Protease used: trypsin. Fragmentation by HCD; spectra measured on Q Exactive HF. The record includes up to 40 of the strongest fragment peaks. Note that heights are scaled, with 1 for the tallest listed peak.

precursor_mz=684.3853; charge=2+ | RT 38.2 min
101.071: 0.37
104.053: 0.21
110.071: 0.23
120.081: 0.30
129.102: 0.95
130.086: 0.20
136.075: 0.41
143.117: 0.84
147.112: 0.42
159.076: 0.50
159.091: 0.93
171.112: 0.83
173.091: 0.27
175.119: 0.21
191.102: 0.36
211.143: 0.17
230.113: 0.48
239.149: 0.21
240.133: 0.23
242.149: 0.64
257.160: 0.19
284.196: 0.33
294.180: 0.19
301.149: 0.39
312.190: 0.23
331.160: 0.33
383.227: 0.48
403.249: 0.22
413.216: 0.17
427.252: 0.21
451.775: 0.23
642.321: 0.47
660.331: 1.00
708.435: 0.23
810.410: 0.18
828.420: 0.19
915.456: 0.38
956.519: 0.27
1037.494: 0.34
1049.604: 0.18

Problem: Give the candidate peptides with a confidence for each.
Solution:
1) AVIQKPAPPFAGTA, secure, 99%

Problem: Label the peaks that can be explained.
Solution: imm(Q) 101.071 | imm(F) 120.081 | a2 143.117 | int GT 159.076 | b2 171.112 | y2-H2O 173.091 | y2 191.102 | y3-H2O 230.113 | int IQ 242.149 | int QK 257.160 | b3 284.196 | y4-H2O 301.149 | b8++ 403.249 | int APPF 413.216 | b9++ 451.775 | y7-H2O 642.321 | y7 660.331 | b7 708.435 | y9-H2O 810.410 | y9 828.420 | y10 956.519 | b10 1049.604

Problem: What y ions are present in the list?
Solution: y2, y7, y9 and y10.

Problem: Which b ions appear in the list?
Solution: b2, b3, b7, b8, b9 and b10.

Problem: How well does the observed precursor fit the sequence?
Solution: Calculated m/z: 684.3877; error: -3.5 ppm.

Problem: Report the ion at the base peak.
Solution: That's y7 at m/z 660.331, in other words the last 7 residues (PPFAGTA), charge 1+.